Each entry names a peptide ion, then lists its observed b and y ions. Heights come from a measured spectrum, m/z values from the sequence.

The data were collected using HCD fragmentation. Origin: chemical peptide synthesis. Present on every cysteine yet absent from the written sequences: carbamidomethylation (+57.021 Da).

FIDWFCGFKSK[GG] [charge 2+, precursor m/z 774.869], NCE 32
987.472 : 1000 "y7+"
840.403 : 950 "y6+"
376.187 : 890 "b3+"
1288.578 : 780 "y9+"
476.283 : 530 "y3+"
261.160 : 520 "b2+"
680.373 : 520 "y5+"
1173.551 : 340 "y8+"
348.188 : 280 "y2+"
623.351 : 170 "y4+"
562.266 : 130 "b4+"
709.334 : 100 "b5+"
587.279 : 60 "y8++"

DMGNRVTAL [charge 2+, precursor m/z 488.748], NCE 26
730.421 : 1000 "y7+"
845.393 : 370 "b8+"
132.102 : 340 "y1+"
774.356 : 330 "b7+"
203.139 : 230 "y2+"
247.075 : 130 "b2+"
574.240 : 90 "b5+"
387.682 : 70 "b7++"
673.399 : 60 "y6+"
304.187 : 50 "y3+"
423.200 : 50 "b8++"
304.096 : 30 "b3+"
431.234 : 30 "y8++"

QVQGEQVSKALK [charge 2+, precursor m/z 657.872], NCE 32
959.552 : 1000 "y9+"
1087.611 : 560 "y10+"
546.361 : 550 "y5+"
228.134 : 450 "b2+"
147.113 : 390 "y1+"
645.429 : 310 "y6+"
773.488 : 310 "y7+"
260.197 : 270 "y2+"
331.234 : 240 "y3+"
544.309 : 190 "y10++"
902.531 : 160 "y8+"
459.329 : 130 "y4+"
356.193 : 110 "b3+"
480.280 : 90 "y9++"
593.843 : 90 "y11++"
542.257 : 80 "b5+"
1168.632 : 50 "b11+"
1186.679 : 50 "y11+"
584.820 : 40 "b11++"
670.315 : 30 "b6+"
1055.548 : 30 "b10+"

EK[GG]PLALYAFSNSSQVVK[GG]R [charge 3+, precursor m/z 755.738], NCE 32
1118.591 : 1000 "y9+"
917.516 : 690 "y7+"
766.446 : 590 "b6+"
830.484 : 580 "y6+"
516.325 : 570 "y3+"
175.119 : 540 "y1+"
743.452 : 510 "y5+"
1265.660 : 500 "y10+"
1031.559 : 490 "y8+"
615.394 : 460 "y4+"
1336.697 : 350 "y11+"
417.257 : 320 "y2+"
372.188 : 310 "b2+"
1000.546 : 240 "b8+"
1499.760 : 240 "y12+"
947.513 : 230 "y16++"
653.362 : 180 "b5+"

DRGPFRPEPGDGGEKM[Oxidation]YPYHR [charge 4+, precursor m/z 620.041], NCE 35
572.294 : 1000 "y4+"
612.791 : 580 "b11++"
175.119 : 480 "y1+"
735.357 : 470 "y5+"
734.334 : 450 "b14++"
798.382 : 390 "b15++"
555.278 : 180 "b10++"
669.813 : 180 "b13++"
478.241 : 170 "b8++"
286.651 : 150 "y4++"
475.241 : 140 "y3+"
312.178 : 100 "y2+"
365.193 : 100 "b6++"
641.302 : 90 "b12++"
627.290 : 70 "y10++"
272.135 : 60 "b2+"
581.602 : 60 "b16+++"
882.393 : 50 "y6+"
368.182 : 40 "y5++"
570.269 : 40 "y8++"
441.700 : 30 "y6++"
505.747 : 30 "y7++"
635.956 : 30 "b17+++"
729.379 : 30 "b6+"
761.841 : 30 "y13++"
329.157 : 20 "b3+"
736.009 : 20 "y19+++"
768.348 : 20 "b20+++"

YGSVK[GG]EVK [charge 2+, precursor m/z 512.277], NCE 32
860.484 : 1000 "y7+"
803.462 : 570 "y6+"
617.362 : 470 "y4+"
221.092 : 430 "b2+"
246.181 : 260 "y2+"
147.113 : 240 "y1+"
716.430 : 200 "y5+"
308.124 : 150 "b3+"
375.224 : 100 "y3+"
778.373 : 90 "b6+"
402.235 : 80 "y6++"
877.441 : 50 "b7+"
358.719 : 40 "y5++"
430.745 : 40 "y7++"
649.330 : 30 "b5+"

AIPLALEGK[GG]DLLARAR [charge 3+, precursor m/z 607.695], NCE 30
818.978 : 1000 "y14++"
713.910 : 857 "y12++"
770.452 : 299 "y13++"
678.391 : 260 "y11++"
621.849 : 143 "y10++"
557.328 : 130 "y9++"
282.181 : 91 "b3+"
185.128 : 78 "b2+"
350.235 : 39 "y6++"
699.462 : 26 "y6+"
175.119 : 13 "y1+"
395.265 : 13 "b4+"

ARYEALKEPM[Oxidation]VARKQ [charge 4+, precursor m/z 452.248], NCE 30
147.076 : 1000 "y1+"
591.289 : 965 "b5+"
481.259 : 931 "b8++"
423.237 : 862 "y7++"
502.310 : 655 "y4+"
520.251 : 621 "b4+"
551.805 : 621 "y9++"
704.373 : 552 "b6+"
529.785 : 448 "b9++"
601.378 : 379 "y5+"
553.971 : 241 "b14+++"
603.303 : 207 "b10++"
431.272 : 172 "y3+"
845.466 : 172 "y7+"
228.146 : 138 "b2+"
368.206 : 138 "y9+++"
429.580 : 138 "y11+++"
487.758 : 138 "y8++"
608.348 : 138 "y10++"
260.629 : 103 "b4++"
275.171 : 103 "y2+"
643.866 : 103 "y11++"
296.148 : 69 "b5++"
405.901 : 69 "y10+++"
416.737 : 69 "b7++"
832.468 : 69 "b7+"
961.510 : 69 "b8+"
301.193 : 34 "y5++"
374.710 : 34 "y6++"
526.948 : 34 "y13+++"
748.413 : 34 "y6+"

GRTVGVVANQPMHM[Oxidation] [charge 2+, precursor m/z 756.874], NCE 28
674.351 : 1000 "b13++"
982.543 : 870 "b10+"
1210.636 : 820 "b12+"
303.112 : 800 "y2+"
531.205 : 750 "y4+"
166.053 : 560 "y1+"
669.404 : 270 "b7+"
570.336 : 260 "b6+"
844.344 : 170 "y7+"
854.484 : 170 "b9+"
740.441 : 130 "b8+"
491.775 : 120 "b10++"
943.412 : 110 "y8+"
1099.502 : 110 "y10+"
540.301 : 90 "b11++"
427.746 : 60 "b9++"
214.130 : 50 "b2+"